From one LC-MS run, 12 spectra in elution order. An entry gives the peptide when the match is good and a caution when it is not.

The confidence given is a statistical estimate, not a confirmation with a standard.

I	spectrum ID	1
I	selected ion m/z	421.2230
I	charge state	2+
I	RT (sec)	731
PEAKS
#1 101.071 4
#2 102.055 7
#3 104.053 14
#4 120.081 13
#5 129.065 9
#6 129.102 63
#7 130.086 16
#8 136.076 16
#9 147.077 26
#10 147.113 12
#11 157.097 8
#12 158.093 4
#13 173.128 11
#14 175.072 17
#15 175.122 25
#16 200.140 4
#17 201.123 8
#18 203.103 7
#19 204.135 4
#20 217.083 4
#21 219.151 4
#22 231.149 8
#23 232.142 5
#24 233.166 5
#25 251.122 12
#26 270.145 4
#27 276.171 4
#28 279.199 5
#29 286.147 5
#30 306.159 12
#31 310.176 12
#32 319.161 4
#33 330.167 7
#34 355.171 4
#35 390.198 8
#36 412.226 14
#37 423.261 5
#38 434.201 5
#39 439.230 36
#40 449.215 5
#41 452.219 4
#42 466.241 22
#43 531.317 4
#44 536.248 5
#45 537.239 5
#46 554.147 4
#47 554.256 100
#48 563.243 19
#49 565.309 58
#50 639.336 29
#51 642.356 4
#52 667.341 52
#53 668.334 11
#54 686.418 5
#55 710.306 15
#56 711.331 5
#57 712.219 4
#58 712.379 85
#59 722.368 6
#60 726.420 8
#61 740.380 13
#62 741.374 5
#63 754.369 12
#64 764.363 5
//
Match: TTSELYK
How sure: 80%
Alternatives: none close
Annotation: 147.11 is y1 +K, 310.18 is y2 +Y, 423.26 is y3 +L, 639.34 is y5 +SE, 740.38 is y6 +T, 203.10 is b2 +TT, 129.10 is y1-H2O, 130.09 is y1-NH3, 722.37 is y6-H2O, 102.06 is immonium E, 136.08 is immonium Y
Probable co-eluting peptide: SSIDTYR, 2+, precursor 421.21. Ions: 175.07 is b2, 439.23 is y3, 554.26 is y4, 667.34 is y5, 754.37 is y6

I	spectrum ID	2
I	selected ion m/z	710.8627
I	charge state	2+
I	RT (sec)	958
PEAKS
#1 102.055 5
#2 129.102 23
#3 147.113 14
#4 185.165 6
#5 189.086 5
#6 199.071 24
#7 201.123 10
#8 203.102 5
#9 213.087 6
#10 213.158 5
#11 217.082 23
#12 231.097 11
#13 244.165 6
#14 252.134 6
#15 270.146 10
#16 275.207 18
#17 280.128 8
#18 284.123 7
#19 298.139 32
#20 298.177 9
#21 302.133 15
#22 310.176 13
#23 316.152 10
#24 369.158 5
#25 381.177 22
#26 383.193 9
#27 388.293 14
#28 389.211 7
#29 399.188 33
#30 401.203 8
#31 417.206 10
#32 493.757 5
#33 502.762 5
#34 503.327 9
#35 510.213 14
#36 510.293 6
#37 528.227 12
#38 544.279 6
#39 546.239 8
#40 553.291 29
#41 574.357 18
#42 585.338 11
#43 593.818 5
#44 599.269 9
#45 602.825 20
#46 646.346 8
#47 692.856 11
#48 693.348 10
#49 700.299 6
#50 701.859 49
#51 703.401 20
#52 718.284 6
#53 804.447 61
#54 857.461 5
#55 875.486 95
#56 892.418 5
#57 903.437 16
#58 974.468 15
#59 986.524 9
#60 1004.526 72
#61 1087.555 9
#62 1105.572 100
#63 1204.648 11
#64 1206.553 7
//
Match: TDVWEAMQLSLK
How sure: 30%
Alternatives: none close
Annotation: 147.11 is y1 +K, 1105.57 is y9, 553.29 is y9^2, 1204.65 is y10 +V, 602.83 is y10^2, 217.08 is b2 +TD, 316.15 is b3 +V, 129.10 is y1-H2O, 1087.56 is y9-H2O, 544.28 is y9-H2O^2, 593.82 is y10-H2O^2, 199.07 is b2-H2O, 298.14 is b3-H2O, 189.09 is a2, 701.86 is p-H2O^2, 102.06 is immonium E

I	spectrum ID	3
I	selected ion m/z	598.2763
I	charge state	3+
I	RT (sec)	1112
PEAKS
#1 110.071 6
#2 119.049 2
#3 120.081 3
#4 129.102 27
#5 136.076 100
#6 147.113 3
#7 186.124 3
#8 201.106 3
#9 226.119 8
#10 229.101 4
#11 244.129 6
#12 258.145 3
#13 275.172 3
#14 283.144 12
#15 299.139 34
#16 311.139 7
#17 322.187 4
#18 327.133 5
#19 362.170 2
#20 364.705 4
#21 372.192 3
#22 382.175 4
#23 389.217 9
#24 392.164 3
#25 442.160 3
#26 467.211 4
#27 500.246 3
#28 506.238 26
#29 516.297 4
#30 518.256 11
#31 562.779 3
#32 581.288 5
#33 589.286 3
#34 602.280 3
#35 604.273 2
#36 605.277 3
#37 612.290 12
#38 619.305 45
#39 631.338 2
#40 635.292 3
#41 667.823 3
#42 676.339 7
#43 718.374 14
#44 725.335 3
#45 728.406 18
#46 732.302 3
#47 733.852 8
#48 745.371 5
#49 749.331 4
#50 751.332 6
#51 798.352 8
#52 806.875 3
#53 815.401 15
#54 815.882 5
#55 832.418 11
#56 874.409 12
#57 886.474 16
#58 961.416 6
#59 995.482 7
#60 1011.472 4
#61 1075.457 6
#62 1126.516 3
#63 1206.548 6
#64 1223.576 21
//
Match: no reliable match

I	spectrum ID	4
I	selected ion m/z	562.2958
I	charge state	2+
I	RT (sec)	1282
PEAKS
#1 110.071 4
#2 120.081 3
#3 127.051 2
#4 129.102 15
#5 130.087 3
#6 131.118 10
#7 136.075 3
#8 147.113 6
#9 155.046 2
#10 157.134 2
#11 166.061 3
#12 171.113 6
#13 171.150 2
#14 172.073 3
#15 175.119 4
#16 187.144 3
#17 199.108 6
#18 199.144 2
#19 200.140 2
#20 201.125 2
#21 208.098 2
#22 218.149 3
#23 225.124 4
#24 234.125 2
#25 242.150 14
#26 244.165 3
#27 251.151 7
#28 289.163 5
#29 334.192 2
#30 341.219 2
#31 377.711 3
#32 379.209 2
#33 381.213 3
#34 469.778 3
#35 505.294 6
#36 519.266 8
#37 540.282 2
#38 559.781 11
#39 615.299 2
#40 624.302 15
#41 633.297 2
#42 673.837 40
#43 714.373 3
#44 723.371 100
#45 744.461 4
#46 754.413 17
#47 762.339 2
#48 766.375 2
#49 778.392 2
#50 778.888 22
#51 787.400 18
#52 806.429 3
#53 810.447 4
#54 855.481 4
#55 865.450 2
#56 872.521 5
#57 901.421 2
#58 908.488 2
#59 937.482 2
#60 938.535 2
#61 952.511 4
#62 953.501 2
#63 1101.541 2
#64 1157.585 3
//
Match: GNPTPYIYAK
How sure: 80%
Alternatives: none close
Annotation: 147.11 is y1 +K, 218.15 is y2 +A, 381.21 is y3 +Y, 754.41 is y6 +PYI, 377.71 is y6^2, 952.51 is y8 +PT, 172.07 is b2 +GN, 129.10 is y1-H2O, 130.09 is y1-NH3, 200.14 is y2-H2O, 201.13 is y2-NH3, 155.05 is b2-NH3, 136.08 is immonium Y

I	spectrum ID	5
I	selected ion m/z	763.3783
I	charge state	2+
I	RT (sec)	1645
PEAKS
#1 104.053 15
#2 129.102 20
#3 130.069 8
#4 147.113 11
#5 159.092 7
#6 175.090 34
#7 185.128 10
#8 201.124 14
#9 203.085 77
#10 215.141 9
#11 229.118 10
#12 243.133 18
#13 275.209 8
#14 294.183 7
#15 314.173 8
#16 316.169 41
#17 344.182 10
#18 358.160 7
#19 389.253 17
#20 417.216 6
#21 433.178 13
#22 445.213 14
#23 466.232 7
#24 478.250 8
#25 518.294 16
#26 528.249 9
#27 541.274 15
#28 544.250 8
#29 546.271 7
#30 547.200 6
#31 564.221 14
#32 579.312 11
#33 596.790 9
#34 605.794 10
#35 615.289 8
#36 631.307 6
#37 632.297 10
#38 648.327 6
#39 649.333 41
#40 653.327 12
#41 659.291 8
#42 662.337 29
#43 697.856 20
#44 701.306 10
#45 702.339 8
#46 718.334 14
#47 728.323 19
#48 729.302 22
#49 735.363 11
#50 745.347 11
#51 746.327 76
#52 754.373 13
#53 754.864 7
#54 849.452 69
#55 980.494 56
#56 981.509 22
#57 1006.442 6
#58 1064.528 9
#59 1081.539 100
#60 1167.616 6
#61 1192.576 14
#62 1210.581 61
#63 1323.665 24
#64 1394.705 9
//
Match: not identified

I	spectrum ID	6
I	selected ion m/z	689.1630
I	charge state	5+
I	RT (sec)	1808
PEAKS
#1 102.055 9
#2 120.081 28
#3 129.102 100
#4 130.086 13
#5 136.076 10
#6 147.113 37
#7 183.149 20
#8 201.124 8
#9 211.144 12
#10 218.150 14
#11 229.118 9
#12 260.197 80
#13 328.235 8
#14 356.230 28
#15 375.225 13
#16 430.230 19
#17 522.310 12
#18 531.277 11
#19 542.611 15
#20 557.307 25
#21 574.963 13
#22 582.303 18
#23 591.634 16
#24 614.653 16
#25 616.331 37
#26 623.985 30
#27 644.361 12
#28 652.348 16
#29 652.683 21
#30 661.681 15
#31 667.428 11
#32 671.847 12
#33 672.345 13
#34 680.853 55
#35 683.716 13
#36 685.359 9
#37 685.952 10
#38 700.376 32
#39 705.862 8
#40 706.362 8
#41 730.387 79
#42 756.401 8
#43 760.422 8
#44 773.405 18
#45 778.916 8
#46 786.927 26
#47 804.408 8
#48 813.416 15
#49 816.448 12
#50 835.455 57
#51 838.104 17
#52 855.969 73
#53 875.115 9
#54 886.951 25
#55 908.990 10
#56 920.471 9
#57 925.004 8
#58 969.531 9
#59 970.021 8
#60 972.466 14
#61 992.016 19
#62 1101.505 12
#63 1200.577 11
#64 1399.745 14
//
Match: no confident match

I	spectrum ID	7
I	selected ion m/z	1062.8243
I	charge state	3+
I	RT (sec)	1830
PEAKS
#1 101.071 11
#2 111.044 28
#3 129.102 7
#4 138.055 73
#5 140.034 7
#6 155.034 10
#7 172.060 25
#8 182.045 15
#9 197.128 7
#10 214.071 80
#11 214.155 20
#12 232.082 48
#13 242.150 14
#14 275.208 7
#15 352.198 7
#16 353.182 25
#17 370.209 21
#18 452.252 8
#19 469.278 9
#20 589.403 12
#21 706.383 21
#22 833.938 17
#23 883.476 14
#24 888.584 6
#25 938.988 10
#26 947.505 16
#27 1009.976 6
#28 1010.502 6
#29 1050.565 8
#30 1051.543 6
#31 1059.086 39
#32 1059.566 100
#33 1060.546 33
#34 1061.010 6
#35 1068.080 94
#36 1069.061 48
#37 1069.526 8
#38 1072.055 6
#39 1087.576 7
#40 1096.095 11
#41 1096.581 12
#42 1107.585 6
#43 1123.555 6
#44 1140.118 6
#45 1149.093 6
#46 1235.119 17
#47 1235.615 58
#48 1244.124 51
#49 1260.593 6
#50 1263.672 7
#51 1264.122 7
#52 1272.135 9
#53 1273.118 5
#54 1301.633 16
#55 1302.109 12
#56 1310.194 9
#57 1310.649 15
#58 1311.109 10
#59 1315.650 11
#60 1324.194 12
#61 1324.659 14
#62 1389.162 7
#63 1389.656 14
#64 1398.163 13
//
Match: none found

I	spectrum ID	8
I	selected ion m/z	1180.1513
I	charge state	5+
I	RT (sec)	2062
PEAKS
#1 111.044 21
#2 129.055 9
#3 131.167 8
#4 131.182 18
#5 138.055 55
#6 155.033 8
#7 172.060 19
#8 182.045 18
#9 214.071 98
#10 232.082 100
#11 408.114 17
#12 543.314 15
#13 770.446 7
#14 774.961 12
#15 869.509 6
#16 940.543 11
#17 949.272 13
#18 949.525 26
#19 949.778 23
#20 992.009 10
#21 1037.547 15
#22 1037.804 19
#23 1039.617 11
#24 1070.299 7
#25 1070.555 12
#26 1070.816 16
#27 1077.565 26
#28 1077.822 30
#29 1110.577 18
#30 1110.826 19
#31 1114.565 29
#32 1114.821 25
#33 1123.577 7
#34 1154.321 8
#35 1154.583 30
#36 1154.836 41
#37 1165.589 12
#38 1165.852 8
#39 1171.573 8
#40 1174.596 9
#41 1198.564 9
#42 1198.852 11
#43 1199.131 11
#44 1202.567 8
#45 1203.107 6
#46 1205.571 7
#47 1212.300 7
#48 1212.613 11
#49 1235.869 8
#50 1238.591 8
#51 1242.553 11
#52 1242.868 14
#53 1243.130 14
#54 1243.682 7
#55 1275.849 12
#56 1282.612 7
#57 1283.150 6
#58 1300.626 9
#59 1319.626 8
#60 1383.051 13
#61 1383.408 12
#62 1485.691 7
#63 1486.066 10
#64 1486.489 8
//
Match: no reliable match

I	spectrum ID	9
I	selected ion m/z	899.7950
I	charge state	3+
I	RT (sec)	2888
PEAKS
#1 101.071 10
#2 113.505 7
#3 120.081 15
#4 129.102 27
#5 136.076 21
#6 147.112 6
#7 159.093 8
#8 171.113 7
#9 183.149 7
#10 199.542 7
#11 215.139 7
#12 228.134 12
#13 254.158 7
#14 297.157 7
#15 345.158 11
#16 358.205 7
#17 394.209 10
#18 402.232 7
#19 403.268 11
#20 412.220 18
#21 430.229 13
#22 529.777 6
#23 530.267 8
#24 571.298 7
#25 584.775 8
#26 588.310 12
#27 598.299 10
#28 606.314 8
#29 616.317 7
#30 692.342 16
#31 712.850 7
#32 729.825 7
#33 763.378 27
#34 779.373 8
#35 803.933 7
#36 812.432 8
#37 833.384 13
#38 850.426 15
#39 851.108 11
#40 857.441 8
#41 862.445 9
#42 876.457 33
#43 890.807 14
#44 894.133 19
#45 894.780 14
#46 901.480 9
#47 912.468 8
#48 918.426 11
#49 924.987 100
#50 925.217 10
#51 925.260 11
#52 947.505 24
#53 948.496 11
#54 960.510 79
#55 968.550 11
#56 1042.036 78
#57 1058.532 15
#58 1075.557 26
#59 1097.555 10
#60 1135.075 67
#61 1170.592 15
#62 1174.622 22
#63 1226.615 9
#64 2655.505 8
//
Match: unidentified

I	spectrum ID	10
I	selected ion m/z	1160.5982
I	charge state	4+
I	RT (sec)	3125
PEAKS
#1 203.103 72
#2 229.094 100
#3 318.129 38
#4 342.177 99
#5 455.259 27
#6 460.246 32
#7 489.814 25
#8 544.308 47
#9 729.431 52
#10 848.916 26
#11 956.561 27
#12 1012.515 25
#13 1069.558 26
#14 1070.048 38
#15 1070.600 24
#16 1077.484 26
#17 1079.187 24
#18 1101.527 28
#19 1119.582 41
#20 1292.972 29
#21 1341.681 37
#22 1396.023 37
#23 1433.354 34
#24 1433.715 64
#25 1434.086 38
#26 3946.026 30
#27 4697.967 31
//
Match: no peptide assigned

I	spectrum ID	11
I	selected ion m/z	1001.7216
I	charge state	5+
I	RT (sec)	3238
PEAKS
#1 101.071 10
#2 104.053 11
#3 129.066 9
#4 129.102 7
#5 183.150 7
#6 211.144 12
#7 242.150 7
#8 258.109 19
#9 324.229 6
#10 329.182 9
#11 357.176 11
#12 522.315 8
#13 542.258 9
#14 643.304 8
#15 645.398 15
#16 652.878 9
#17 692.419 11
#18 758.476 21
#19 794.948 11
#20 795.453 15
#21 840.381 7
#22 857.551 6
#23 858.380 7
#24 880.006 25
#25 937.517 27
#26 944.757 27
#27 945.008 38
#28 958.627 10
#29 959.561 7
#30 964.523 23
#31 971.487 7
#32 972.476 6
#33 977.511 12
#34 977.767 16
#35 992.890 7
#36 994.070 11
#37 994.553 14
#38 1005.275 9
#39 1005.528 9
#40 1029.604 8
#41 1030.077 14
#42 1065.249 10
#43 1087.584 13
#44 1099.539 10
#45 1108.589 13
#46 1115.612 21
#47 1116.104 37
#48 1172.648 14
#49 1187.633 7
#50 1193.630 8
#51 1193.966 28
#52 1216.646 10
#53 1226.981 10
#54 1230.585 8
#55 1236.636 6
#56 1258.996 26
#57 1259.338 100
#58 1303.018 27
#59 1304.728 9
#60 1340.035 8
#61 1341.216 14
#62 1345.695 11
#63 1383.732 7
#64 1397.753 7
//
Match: none found

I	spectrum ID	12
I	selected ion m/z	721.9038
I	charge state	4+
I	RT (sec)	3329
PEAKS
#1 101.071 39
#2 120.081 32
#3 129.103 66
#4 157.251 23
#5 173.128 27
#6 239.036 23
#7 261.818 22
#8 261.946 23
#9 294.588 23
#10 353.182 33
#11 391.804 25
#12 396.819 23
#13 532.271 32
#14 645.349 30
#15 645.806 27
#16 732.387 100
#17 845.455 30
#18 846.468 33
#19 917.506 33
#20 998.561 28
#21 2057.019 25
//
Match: unidentified

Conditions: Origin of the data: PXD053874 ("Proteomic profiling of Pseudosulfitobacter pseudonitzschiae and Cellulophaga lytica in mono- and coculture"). Organisms in this study: Cellulophaga lytica and Pseudosulfitobacter pseudonitzschiae. Experimental condition: material: cells from agar colonies; medium: RMAR agar (1.2% agar). Proteins were cut into peptides with trypsin. The instrument was Orbitrap Exploris 480, and the fragmentation method was HCD.